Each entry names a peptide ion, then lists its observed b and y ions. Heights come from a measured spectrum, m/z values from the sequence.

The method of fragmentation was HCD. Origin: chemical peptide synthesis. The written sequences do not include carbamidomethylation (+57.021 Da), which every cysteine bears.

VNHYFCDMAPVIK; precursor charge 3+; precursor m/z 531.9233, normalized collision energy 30
• (147.113,23) [y1]
• (228.663,18) [y4++]
• (260.197,47) [y2]
• (331.158,10) [b5++]
• (351.178,24) [b3]
• (359.265,5) [y3]
• (456.318,100) [y4]
• (467.230,4) [y8++]
• (468.687,27) [b7++]
• (514.241,30) [b4]
• (527.355,66) [y5]
• (658.396,40) [y6]
• (661.309,35) [b5]
• (690.826,4) [y11++]
• (773.423,52) [y7]
• (821.340,4) [b6]
• (933.453,13) [y8]
• (936.367,49) [b7]
• (1067.407,13) [b8]
• (1138.444,5) [b9]

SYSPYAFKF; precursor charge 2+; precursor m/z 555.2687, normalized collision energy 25
• (166.086,8) [y1]
• (251.103,64) [b2]
• (294.181,16) [y2]
• (338.135,29) [b3]
• (338.179,3) [y5++]
• (386.705,34) [y6++]
• (430.221,37) [y7++]
• (441.250,9) [y3]
• (512.287,12) [y4]
• (669.288,3) [b6]
• (675.350,12) [y5]
• (772.403,74) [y6]
• (816.356,3) [b7]
• (859.435,100) [y7]

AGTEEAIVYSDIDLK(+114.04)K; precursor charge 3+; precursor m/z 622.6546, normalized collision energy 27
• (129.066,7) [b2]
• (147.113,10) [y1]
• (230.114,9) [b3]
• (251.671,1) [y3++]
• (359.156,4) [b4]
• (365.727,10) [y5++]
• (389.251,23) [y2]
• (423.240,4) [y6++]
• (466.756,17) [y7++]
• (488.199,10) [b5]
• (502.335,27) [y3]
• (548.288,37) [y8++]
• (559.236,26) [b6]
• (597.822,13) [y9++]
• (617.362,95) [y4]
• (672.320,39) [b7]
• (689.882,8) [y11++]
• (730.446,43) [y5]
• (771.388,35) [b8]
• (818.925,8) [y13++]
• (845.473,58) [y6]
• (869.449,5) [y14++]
• (897.960,6) [y15++]
• (932.505,100) [y7]
• (934.452,7) [b9]
• (1021.484,1) [b10]
• (1095.568,71) [y8]
• (1136.511,5) [b11]
• (1194.636,29) [y9]
• (1307.721,5) [y10]
• (1378.758,2) [y11]

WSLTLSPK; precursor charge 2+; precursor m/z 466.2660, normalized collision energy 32
• (147.113,17) [y1]
• (244.166,100) [y2]
• (274.119,12) [b2]
• (331.198,55) [y3]
• (444.282,15) [y4]
• (545.329,53) [y5]
• (658.413,61) [y6]
• (745.445,97) [y7]

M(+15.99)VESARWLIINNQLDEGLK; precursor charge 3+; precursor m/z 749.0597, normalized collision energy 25
• (147.113,11) [y1]
• (247.111,32) [b2]
• (260.197,3) [y2]
• (317.218,11) [y3]
• (345.666,2) [b6++]
• (376.154,17) [b3]
• (401.719,1) [y7++]
• (438.705,24) [b7++]
• (446.261,19) [y4]
• (458.740,4) [y8++]
• (463.186,1) [b4]
• (495.247,58) [b8++]
• (515.762,12) [y9++]
• (551.789,53) [b9++]
• (561.288,21) [y5]
• (572.304,17) [y10++]
• (608.331,8) [b10++]
• (628.846,3) [y11++]
• (665.353,7) [b11++]
• (674.372,38) [y6]
• (690.324,4) [b6]
• (722.374,25) [b12++]
• (786.404,8) [b13++]
• (802.430,20) [y7]
• (856.478,8) [y14++]
• (876.403,19) [b7]
• (891.997,7) [y15++]
• (916.473,42) [y8]
• (935.513,39) [y16++]
• (989.487,63) [b8]
• (1000.034,100) [y17++]
• (1030.516,93) [y9]
• (1049.568,13) [y18++]
• (1102.571,75) [b9]
• (1143.600,51) [y10]
• (1215.655,20) [b10]
• (1256.684,15) [y11]
• (1329.698,5) [b11]
• (1443.741,2) [b12]

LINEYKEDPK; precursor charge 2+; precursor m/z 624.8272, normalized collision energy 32
• (147.113,10) [y1]
• (227.175,8) [b2]
• (244.166,100) [y2]
• (341.218,4) [b3]
• (359.193,2) [y3]
• (470.261,6) [b4]
• (488.235,2) [y4]
• (511.743,3) [y8++]
• (568.285,1) [y9++]
• (616.330,4) [y5]
• (633.324,3) [b5]
• (890.462,4) [b7]
• (908.436,5) [y7]
• (1005.489,41) [b8]
• (1022.479,20) [y8]
• (1135.563,2) [y9]

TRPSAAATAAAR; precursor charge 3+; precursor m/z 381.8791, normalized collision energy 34
• (175.119,57) [y1]
• (194.619,2) [y4++]
• (245.143,1) [y5++]
• (246.156,25) [y2]
• (258.156,19) [b2]
• (292.661,10) [b6++]
• (317.193,77) [y3]
• (328.180,1) [b7++]
• (378.704,2) [b8++]
• (388.230,86) [y4]
• (442.241,25) [b4]
• (489.278,71) [y5]
• (513.278,85) [b5]
• (560.315,26) [y6]
• (584.315,100) [b6]
• (631.352,2) [y7]
• (655.352,35) [b7]
• (756.400,2) [b8]